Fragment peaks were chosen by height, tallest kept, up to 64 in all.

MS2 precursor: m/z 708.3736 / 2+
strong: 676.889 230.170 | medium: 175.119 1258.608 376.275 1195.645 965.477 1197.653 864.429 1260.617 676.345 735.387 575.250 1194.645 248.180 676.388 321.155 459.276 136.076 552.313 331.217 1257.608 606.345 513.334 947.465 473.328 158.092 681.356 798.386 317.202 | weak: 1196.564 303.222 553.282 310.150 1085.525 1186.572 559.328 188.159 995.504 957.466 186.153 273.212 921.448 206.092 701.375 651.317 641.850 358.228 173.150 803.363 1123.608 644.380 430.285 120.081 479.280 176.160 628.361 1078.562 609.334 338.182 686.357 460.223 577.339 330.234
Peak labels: 175.12 (y1 +R); 338.18 (y2 +Y); 552.31 (y4 +TI); 681.36 (y5 +E); 957.47 (y7 +FE); 1085.53 (y8 +Q); 331.22 (b1 +(tmt)-T); 459.28 (b2 +Q); 606.35 (b3 +F); 735.39 (b4 +E); 864.43 (b5 +E); 965.48 (b6 +T); 1078.56 (b7 +I); 158.09 (y1-NH3); 321.16 (y2-NH3); 947.47 (b6-H2O); 303.22 (a1); 120.08 (immonium F); 136.08 (immonium Y); 230.17 (cleaved tag)
Proposed peptide: (tmt)-TQFEETIYR, probability 0.99
Mods: a TMT 6/10/11-plex tag on the N-terminus; Matched intensity: 36%; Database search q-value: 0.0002; Protein match: Paired amphipathic helix protein Sin3a (Sin3A, A0A0B4K765); Protein positions: 1086-1094; Measured neutral mass: 1414.733 Da; Order not shown by the fragments: none

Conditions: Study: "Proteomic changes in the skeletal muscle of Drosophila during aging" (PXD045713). The sample was taken from Drosophila melanogaster. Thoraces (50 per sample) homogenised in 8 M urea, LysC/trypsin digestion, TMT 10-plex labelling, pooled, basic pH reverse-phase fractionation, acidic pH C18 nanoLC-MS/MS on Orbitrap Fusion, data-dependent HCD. Recorded for this sample: run type: fraction series; strain: w1118; material: thorax (skeletal muscle), male; mixed conditions: age 1 week and 8 weeks; fraction: 9. The protease used was trypsin. MS2 spectra: HCD, acquired on Orbitrap Fusion.